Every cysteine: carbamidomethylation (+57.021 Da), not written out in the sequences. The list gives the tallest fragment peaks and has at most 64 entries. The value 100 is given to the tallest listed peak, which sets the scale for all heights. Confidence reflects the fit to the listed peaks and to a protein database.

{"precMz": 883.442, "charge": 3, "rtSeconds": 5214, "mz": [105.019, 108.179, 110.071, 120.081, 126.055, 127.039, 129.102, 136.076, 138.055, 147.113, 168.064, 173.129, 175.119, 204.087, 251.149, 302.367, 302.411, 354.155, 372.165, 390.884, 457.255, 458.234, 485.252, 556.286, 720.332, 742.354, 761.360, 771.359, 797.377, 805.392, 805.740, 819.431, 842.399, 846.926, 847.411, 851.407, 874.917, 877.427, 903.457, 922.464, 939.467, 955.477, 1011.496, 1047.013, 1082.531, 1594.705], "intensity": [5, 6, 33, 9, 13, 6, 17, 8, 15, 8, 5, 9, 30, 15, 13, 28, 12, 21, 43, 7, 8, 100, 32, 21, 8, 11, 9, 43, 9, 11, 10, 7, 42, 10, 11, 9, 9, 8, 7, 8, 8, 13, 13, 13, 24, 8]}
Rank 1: FSHLAADTIVNGAATSHLAPTDPADR
Confidence: 99%
Theoretical neutral mass: 2647.2990 Da
Matched intensity: 69%
Cleavages seen: 13 of 25
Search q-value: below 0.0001
Protein's organism: Mus musculus
Order taken from the database: F1-H3, N11-H17, P20-D22, P23-D25
Peaks accounted for: imm H 110.071 | imm F 120.081 | y1 175.119 | internal HL 251.149 | b3-18 354.155 | b3 372.165 | a4 457.255 | y4 458.234 | b4 485.252 | b5 556.286 | b7 742.354 | y7 771.359 | y16^2 797.377 | y8 842.399 | y17^2 846.926 | b17^2 847.411 | precursor-18^3 877.427 | y18^2 903.457 | b19^2 939.467 | y9 955.477 | y20^2 1011.496 | y21^2 1047.013 | y22^2 1082.531

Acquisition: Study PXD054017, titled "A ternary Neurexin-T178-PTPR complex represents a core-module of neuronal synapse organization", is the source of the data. The study covers Mus musculus and Rattus norvegicus. The sample: material: brain membrane fraction; treatment: none (input membranes); method: Q Exactive HF-X, HCD top25. Protease for the digest: trypsin. These are HCD spectra.